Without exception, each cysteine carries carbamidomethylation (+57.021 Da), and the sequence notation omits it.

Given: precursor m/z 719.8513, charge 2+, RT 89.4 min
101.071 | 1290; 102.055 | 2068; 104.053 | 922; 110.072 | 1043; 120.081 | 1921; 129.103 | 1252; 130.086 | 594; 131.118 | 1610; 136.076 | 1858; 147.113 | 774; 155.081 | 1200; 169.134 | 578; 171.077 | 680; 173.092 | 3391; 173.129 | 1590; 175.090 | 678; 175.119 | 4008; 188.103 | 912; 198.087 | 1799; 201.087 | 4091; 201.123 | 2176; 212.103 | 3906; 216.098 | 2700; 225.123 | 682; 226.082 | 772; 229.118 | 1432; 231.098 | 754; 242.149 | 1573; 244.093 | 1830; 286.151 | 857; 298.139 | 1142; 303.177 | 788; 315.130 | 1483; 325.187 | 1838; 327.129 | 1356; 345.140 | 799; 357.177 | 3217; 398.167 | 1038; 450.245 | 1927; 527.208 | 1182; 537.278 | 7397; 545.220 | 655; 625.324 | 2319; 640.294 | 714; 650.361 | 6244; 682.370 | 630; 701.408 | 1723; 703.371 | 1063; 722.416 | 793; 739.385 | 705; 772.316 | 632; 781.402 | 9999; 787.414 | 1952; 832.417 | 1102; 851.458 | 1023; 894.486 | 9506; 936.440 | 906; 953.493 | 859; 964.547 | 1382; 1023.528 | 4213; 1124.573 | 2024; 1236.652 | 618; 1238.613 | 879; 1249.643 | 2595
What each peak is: y6 781.402, y7 894.486, y4 537.278, y5 650.361, y8 1023.528, b2 201.087, y1 175.119, a2 173.092, internal NT 216.098, internal LS 201.123, immonium E 102.055, y9 1124.573, y3 450.245, immonium F 120.081, internal EN 244.093, internal NT-H2O 198.087, internal LS-CO 173.129, b3 315.130, internal ENT-H2O 327.129, immonium Q 101.071, b5-H2O 527.208, b4-H2O 398.167, immonium M 104.053, internal NT-CO 188.103, y10 1238.613, y2-NH3 286.151, internal ENT 345.140, y2 303.177, internal EN-H2O 226.082, internal TE 231.098, b6-H2O 640.294, b5 545.220, b7-NH3 772.316
Candidate: AENTELMLSFQR - 99%
Elemental formula: C61H99N17O21S
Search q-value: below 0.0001
Residues the ladder does not order: A1-E2

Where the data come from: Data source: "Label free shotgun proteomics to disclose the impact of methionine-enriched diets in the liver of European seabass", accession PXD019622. The sample material stems from Dicentrarchus labrax. The sample: material: liver; time: 85 days of feeding. Digestion of the proteins employed trypsin. The mass spectrometer was Q Exactive.